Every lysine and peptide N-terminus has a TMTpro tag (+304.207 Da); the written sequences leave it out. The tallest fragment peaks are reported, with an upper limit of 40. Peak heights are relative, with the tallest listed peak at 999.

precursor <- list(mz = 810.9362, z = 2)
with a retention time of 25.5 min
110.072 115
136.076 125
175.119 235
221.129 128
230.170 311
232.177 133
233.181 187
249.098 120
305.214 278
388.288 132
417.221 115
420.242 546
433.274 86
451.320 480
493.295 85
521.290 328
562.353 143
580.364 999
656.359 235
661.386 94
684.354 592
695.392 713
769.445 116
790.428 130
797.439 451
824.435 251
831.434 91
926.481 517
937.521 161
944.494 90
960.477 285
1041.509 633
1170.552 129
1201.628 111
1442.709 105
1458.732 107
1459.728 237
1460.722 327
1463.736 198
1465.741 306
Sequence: QLDEVVSENQR (fairly confident)
PTMs: only the fixed ones
Calculated monoisotopic mass: 1619.8440 Da
Intensity explained: 13%
Bonds covered: 5 of 10
Protein: Cyclic AMP-dependent transcription factor ATF-6 alpha (Atf6, F6VAN0)
Residues: 345-355
Protein's organism: Mus musculus
Neutral mass: 1619.858 Da
Order not shown by the fragments: L2-D3, V5-E8, N9-Q10
Identified fragments: 960.477 (y8) | 305.214 (whole tag) | 175.119 (y1) | 790.428 (b4) | 417.221 (y3) | 661.386 (b3) | 831.434 (y7) | 433.274 (b1)

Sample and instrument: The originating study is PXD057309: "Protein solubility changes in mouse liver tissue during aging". Sample species: Mus musculus. Protease for the digest: trypsin. Precursors were fragmented using HCD; instrument: Orbitrap Exploris 480.